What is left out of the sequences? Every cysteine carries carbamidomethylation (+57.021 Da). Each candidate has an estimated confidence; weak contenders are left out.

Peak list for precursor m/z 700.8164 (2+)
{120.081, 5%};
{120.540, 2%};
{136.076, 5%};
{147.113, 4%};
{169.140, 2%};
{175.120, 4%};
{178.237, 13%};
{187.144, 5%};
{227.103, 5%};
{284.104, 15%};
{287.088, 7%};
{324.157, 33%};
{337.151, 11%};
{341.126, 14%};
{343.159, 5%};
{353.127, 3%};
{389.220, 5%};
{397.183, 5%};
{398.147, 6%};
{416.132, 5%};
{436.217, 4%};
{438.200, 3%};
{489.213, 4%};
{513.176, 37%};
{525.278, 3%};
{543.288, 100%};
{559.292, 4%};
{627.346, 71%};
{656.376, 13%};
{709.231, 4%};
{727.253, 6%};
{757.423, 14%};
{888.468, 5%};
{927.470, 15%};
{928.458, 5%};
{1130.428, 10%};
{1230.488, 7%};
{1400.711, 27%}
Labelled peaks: 147.113 -> y(1); 284.104 -> b(2); 341.126 -> b(3); 389.220 -> y(4); 397.183 -> internal-PGGGQ; 398.147 -> b(4); 513.176 -> b(5); 543.288 -> y(6); 656.376 -> y(7); 727.253 -> b(7)-H2O; 757.423 -> y(8); 888.468 -> y(9)
Candidate sequences:
  WN(-17.03)GGDMTLPGGGQK - 65%
Precursor neutral mass: 1399.618 Da

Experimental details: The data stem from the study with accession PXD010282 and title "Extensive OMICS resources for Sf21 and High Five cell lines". The study's record names Spodoptera frugiperda and Trichoplusia ni. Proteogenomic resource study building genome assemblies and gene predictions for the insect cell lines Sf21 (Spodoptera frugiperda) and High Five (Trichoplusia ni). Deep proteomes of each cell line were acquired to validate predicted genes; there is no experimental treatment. Recorded for this sample: strain: High Five; material: cells; extract: tryptic peptides, high pH reversed-phase prefractionated; method: MaxQuant Andromeda peak list, HCD FTMS. Proteolysis was carried out with trypsin. The software merged each recognised isotope cluster into one peak at charge 1.